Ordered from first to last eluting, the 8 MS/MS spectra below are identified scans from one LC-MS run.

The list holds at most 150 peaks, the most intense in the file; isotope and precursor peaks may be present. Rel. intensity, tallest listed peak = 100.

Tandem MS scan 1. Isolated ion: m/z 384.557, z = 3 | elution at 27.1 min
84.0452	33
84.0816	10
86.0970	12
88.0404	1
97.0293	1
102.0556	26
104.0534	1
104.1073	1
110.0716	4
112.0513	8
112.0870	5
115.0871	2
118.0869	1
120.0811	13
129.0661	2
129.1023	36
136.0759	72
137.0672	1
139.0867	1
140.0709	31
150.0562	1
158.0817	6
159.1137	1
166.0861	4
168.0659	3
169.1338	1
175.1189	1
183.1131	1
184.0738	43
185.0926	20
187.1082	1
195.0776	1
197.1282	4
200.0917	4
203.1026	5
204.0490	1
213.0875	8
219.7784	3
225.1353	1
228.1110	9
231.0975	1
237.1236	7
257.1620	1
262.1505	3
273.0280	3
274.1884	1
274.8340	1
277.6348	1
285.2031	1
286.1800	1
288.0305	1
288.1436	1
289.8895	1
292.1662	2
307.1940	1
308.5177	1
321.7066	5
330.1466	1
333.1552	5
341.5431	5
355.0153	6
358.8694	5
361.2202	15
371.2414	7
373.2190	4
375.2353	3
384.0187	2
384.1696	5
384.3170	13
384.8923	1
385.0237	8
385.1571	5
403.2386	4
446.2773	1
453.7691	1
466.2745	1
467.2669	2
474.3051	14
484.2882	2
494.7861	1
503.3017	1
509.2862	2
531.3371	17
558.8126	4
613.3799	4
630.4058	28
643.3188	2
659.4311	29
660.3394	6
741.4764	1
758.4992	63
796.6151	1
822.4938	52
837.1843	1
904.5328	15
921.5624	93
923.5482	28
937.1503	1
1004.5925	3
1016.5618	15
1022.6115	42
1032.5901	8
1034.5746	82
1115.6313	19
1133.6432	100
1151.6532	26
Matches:
- ETYKRISRV [99%]
Peak labels:
84.0452 imm E-H2O
84.0816 imm K-NH3
86.0970 imm L/I
102.0556 a1
112.0870 imm R-NH3
118.0869 y1
136.0759 imm Y
203.1026 a2
213.0875 b2-H2O
231.0975 b2
257.1620 y2-NH3
274.1884 y2
285.2031 internal KR
292.1662 internal YK
307.1940 y5-NH3^2
341.5431 y8^3
361.2202 y3
371.2414 y6-NH3^2
474.3051 y4
613.3799 y5-NH3
630.4058 y5
741.4764 y6-NH3
758.4992 y6
904.5328 y7-NH3
921.5624 y7
1004.5925 y8-H2O
1016.5618 b8-H2O
1022.6115 y8
1034.5746 b8
1151.6532 prec

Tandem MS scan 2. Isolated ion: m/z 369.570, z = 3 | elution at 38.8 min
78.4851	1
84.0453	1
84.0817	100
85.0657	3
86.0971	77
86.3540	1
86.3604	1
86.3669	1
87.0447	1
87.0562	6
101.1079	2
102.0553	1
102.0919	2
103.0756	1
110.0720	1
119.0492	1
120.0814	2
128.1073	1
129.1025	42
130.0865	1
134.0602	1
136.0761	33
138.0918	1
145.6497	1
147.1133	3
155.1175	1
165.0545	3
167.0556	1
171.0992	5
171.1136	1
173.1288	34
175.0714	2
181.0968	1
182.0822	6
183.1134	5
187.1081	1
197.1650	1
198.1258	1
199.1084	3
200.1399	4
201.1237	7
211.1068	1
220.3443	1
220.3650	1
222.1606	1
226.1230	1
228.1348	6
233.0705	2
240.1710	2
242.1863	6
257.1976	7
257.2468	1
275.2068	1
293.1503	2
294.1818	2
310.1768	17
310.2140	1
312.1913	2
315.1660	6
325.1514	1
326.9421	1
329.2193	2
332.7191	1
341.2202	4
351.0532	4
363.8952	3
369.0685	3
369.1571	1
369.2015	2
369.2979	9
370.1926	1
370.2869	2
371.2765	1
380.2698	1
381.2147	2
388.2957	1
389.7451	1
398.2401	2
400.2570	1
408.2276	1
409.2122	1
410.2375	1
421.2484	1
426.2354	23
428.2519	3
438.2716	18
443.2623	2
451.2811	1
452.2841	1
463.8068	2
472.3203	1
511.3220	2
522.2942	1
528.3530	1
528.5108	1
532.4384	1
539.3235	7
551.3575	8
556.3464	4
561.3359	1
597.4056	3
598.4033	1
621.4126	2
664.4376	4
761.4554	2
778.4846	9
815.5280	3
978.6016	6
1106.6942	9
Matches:
- KSINIIKKY [99%]
Peak labels:
84.0817 imm K-NH3
86.0971 imm L/I
87.0562 imm N
101.1079 a1
136.0761 imm Y
173.1288 internal SI-CO
182.0822 y1
183.1134 internal SI-H2O
198.1258 b2-H2O
199.1084 b2-NH3
200.1399 internal IN-CO
201.1237 internal SI
228.1348 internal IN
242.1863 internal IK
257.1976 internal KK
293.1503 y2-NH3
310.1768 y2
312.1913 b3-NH3
315.1660 internal SIN
329.2193 b3
341.2202 internal INI
363.8952 prec-NH3^3
389.7451 y6^2
421.2484 y3-NH3
426.2354 b4-NH3
428.2519 internal SINI
438.2716 y3
443.2623 b4
528.3530 a5
539.3235 b5-NH3
551.3575 y4
556.3464 b5
664.4376 y5
761.4554 y6-NH3
778.4846 y6
978.6016 y8
1106.6942 prec

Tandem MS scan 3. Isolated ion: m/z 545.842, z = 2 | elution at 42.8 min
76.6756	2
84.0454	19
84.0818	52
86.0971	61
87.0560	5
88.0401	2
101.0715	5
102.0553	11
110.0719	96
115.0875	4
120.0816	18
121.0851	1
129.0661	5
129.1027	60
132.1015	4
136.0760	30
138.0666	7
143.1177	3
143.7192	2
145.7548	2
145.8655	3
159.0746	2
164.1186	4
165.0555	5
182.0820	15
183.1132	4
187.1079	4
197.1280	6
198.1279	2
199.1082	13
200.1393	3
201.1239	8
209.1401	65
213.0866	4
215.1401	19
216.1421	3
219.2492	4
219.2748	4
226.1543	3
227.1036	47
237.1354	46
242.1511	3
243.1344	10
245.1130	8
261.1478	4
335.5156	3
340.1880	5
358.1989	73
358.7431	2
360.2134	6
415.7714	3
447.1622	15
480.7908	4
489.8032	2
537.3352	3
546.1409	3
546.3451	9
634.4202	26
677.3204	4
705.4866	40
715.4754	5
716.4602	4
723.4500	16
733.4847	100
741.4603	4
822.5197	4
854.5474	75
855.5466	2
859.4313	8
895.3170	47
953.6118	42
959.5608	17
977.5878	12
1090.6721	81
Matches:
- HVIRKVPEL [99%]
Peak labels:
84.0454 imm E-H2O
84.0818 imm K-NH3
86.0971 imm L/I
102.0553 imm E
110.0719 imm H
132.1015 y1
197.1280 internal VP
199.1082 internal PE-CO
209.1401 a2
227.1036 internal PE
237.1354 b2
243.1344 y2-H2O
261.1478 y2
340.1880 y3-H2O
358.1989 y3
415.7714 b7^2
537.3352 prec-NH3^2
634.4202 b5
705.4866 a6
715.4754 b6-H2O
716.4602 b6-NH3
723.4500 y6-H2O
733.4847 b6
741.4603 y6
854.5474 y7
855.5466 y7 isotope
953.6118 y8
959.5608 b8
1090.6721 prec

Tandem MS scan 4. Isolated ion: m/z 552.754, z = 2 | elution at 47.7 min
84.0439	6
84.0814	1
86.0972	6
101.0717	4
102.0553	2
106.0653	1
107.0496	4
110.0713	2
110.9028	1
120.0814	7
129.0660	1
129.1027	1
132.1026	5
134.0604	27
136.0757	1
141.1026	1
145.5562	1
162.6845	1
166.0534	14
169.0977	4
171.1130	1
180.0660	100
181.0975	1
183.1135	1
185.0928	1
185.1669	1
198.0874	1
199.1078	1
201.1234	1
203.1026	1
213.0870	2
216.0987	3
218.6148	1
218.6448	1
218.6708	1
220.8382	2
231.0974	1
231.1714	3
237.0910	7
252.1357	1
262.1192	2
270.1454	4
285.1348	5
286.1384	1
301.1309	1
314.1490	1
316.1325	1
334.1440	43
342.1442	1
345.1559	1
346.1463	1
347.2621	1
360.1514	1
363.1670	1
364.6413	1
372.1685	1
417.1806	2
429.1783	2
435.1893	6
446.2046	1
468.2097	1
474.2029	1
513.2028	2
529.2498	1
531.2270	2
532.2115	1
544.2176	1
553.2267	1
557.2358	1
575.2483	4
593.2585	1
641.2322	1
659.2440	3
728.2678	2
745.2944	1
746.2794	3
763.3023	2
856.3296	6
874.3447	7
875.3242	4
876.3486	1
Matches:
- FHSGDDSQVL [99%]
Peak labels:
84.0439 imm Q-NH3
86.0972 imm L/I
101.0717 imm Q
110.0713 imm H
120.0814 imm F
132.1026 y1
231.1714 y2
285.1348 b2
286.1384 b2 isotope
364.6413 b7-H2O^2
372.1685 b3
544.2176 b5
641.2322 b6-H2O
659.2440 b6
728.2678 b7-H2O
746.2794 b7
856.3296 b8-H2O
874.3447 b8

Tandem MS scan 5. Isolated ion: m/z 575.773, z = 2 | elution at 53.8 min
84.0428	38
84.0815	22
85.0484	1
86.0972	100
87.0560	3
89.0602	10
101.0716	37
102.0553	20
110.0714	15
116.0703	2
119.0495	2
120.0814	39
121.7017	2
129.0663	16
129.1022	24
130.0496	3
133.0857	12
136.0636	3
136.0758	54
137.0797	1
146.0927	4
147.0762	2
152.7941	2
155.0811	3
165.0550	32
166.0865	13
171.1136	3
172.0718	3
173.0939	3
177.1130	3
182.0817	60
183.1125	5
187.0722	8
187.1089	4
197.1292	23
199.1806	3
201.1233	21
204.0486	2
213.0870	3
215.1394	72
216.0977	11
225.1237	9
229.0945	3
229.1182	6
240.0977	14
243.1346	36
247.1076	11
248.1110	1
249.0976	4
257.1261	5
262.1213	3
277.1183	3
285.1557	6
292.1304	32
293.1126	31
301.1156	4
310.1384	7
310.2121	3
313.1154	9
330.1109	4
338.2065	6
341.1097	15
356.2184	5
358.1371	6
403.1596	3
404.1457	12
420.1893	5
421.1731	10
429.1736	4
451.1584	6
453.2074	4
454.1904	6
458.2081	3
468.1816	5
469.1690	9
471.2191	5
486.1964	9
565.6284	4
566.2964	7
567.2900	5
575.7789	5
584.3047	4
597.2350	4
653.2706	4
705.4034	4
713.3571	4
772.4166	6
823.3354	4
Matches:
- EIIGNGEQQY [99%]
Peak labels:
86.0972 imm L/I
87.0560 imm N
101.0716 imm Q
102.0553 a1
136.0758 imm Y
137.0797 imm Y isotope
171.1136 internal IG
172.0718 internal GN
182.0817 y1
187.0722 internal GE
215.1394 a2
225.1237 b2-H2O
229.0945 internal GNG
243.1346 b2
257.1261 internal QQ
285.1557 internal IGN
292.1304 y2-H2O
293.1126 y2-NH3
301.1156 internal NGE
310.1384 y2
338.2065 b3-H2O
356.2184 b3
358.1371 internal GNGE
420.1893 y3-H2O
421.1731 y3-NH3
429.1736 internal NGEQ
566.2964 b6-H2O
584.3047 b6

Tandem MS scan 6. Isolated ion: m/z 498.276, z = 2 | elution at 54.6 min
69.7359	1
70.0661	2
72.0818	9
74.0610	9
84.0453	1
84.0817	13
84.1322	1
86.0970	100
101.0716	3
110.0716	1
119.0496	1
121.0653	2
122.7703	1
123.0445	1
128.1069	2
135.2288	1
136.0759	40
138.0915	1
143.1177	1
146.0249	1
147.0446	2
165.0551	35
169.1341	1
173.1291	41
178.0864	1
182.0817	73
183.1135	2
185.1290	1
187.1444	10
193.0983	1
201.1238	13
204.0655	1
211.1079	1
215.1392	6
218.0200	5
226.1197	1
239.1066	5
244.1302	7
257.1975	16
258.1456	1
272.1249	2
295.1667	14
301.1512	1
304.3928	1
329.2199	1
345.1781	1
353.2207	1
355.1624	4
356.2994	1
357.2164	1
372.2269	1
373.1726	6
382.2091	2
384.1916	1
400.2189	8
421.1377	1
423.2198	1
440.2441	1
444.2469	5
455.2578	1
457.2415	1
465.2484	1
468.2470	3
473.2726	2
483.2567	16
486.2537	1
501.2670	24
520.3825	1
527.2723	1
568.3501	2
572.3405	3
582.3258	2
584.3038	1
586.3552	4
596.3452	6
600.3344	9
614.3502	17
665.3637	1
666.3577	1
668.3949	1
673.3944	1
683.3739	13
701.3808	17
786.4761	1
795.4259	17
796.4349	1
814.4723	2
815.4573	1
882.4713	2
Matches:
- TVKDGVTLY [99%]
Peak labels:
72.0818 imm V
74.0610 a1
84.0817 imm K-NH3
86.0970 imm L/I
136.0759 imm Y
173.1291 a2
182.0817 y1
183.1135 b2-H2O
187.1444 internal TL-CO
201.1238 b2
215.1392 internal TL
244.1302 internal KD
258.1456 internal GVT
272.1249 internal DGV
295.1667 y2
301.1512 internal KDG
329.2199 b3
373.1726 internal DGVT
400.2189 internal VKDG
444.2469 b4
473.2726 a5
483.2567 b5-H2O
501.2670 b5
572.3405 a6
582.3258 b6-H2O
600.3344 b6
673.3944 a7
683.3739 b7-H2O
701.3808 b7
786.4761 a8
795.4259 y7
796.4349 y7 isotope
814.4723 b8

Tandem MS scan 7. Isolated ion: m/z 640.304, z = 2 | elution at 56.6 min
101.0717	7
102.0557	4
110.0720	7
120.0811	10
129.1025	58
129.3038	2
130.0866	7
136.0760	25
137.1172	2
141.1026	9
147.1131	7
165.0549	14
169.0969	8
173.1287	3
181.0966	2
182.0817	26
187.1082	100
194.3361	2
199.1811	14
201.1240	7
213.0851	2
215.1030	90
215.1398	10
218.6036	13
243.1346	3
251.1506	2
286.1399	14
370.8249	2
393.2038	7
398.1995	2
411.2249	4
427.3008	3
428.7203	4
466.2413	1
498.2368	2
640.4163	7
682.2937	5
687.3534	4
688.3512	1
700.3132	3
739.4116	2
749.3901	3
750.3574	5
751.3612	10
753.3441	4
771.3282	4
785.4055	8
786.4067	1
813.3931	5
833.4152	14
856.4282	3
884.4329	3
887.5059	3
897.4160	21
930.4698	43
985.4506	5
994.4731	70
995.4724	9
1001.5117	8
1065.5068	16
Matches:
- DVAPPRDM(ox)SLY [99%]
Peak labels:
136.0760 imm Y
141.1026 internal AP-CO
169.0969 internal AP
173.1287 internal SL-CO
182.0817 y1
187.1082 a2
201.1240 internal SL
215.1030 b2
286.1399 b3
466.2413 internal PPRD
700.3132 internal PPRDM(ox)S
833.4152 y7-CH4SO
897.4160 y7
930.4698 y8-CH4SO
985.4506 b9
994.4731 y8
995.4724 y8 isotope
1001.5117 y9-CH4SO
1065.5068 y9

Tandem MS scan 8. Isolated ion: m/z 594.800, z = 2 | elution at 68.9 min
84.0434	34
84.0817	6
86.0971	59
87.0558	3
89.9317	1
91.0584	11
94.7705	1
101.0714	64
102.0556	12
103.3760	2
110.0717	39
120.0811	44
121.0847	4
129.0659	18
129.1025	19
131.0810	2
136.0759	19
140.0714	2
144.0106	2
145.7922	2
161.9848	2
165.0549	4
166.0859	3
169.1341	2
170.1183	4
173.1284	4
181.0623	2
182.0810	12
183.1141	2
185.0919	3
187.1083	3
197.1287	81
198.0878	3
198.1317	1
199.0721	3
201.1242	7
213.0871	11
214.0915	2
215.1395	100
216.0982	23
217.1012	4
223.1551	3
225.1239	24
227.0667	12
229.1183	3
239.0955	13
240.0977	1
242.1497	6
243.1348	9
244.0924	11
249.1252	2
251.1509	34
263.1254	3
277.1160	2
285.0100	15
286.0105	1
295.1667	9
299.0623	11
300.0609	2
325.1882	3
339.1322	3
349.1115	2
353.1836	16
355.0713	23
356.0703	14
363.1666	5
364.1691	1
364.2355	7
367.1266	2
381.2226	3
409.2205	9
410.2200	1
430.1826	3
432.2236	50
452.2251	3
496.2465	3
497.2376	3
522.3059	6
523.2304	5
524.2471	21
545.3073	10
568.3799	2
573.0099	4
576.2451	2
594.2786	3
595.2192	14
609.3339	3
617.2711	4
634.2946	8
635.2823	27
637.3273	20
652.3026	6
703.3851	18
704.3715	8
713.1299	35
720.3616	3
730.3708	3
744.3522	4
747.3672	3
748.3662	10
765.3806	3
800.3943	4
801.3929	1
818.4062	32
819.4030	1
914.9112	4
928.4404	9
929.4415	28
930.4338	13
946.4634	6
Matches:
- EIQDGTIHLY [99%]
Peak labels:
84.0434 imm E-H2O
86.0971 imm L/I
101.0714 imm Q
102.0556 a1
110.0717 imm H
136.0759 imm Y
182.0810 y1
215.1395 a2
225.1239 b2-H2O
243.1348 b2
295.1667 y2
353.1836 b3-H2O
364.2355 internal IHL
409.2205 internal GTIH
410.2200 internal GTIH isotope
432.2236 y3
545.3073 y4
703.3851 y6
800.3943 y7-H2O
801.3929 y7-H2O isotope
818.4062 y7
819.4030 y7 isotope
928.4404 y8-H2O
929.4415 y8-NH3
946.4634 y8

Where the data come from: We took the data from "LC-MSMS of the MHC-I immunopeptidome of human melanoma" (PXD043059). The analysed material came from Homo sapiens. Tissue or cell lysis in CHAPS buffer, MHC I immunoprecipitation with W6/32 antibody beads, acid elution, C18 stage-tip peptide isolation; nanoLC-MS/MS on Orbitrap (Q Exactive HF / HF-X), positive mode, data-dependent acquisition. Recorded for this sample: extract: MHC class I immunoprecipitated peptides. Digestion protocol: none (no protease).